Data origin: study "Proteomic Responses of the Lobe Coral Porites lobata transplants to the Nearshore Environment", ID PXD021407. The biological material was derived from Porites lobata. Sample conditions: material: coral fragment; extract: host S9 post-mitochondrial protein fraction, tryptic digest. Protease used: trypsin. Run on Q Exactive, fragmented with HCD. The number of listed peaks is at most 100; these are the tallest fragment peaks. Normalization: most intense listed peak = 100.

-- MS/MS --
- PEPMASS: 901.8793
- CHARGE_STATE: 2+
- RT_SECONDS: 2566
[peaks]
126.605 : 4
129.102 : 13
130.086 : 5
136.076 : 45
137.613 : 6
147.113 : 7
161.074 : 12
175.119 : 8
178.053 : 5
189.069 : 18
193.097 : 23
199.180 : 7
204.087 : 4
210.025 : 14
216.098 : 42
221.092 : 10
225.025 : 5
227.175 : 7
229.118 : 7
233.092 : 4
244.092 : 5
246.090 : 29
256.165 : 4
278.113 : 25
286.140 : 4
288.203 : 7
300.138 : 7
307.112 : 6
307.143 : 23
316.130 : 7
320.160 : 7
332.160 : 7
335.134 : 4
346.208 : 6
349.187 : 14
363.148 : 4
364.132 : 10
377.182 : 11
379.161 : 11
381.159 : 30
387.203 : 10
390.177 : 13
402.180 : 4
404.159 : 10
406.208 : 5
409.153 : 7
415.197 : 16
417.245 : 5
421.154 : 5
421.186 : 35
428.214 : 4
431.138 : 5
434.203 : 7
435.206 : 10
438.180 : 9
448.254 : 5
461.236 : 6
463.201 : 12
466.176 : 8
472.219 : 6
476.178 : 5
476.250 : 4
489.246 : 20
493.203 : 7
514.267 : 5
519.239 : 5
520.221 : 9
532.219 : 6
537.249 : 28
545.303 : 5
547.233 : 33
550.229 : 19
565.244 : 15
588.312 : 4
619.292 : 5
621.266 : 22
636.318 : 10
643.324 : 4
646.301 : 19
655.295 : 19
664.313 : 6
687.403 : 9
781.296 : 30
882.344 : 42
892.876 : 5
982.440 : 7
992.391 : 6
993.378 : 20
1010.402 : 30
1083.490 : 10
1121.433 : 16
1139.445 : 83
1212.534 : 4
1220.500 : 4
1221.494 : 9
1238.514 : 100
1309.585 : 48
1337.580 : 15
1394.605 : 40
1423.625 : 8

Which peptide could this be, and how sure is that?
GMGYGVVEQTC[Carbamidomethyl]AENC[Carbamidomethyl]K, 99%

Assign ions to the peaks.
129.102 (y(1)-H2O); 130.086 (y(1)-NH3); 136.076 (imm(Y)); 147.113 (y(1)); 161.074 (a(2)); 189.069 (b(2)); 193.097 (internal GY-CO); 216.098 (internal EN-CO); 221.092 (internal GY); 229.118 (internal VE); 244.092 (internal EN); 246.090 (b(3)); 256.165 (internal GVV); 278.113 (internal GYG); 307.143 (y(2)); 320.160 (internal YGV); 377.182 (internal GYGV); 381.159 (a(4)); 404.159 (y(3)-NH3); 409.153 (b(4)); 421.186 (y(3)); 438.180 (a(5)); 466.176 (b(5)); 532.219 (y(4)-H2O); 537.249 (a(6)); 547.233 (b(6)-H2O); 550.229 (y(4)); 565.244 (b(6)); 621.266 (y(5)); 636.318 (a(7)); 646.301 (b(7)-H2O); 664.313 (b(7)); 781.296 (y(6)); 882.344 (y(7)); 892.876 (p-H2O²⁺); 992.391 (y(8)-H2O); 993.378 (y(8)-NH3); 1010.402 (y(8)); 1121.433 (y(9)-H2O); 1139.445 (y(9)); 1220.500 (y(10)-H2O); 1221.494 (y(10)-NH3); 1238.514 (y(10)); 1337.580 (y(11)); 1394.605 (y(12))

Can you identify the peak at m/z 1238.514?
m/z 1238.514 is due to y(10), that is, the last 10 residues (VEQTCAENCK), charge 1+.

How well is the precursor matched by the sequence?
With a calculated m/z of 901.8789, the error comes to +0.4 ppm.

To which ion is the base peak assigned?
The peak at m/z 1238.514 is assigned to y(10), which represents the last 10 residues (VEQTCAENCK), charge 1+.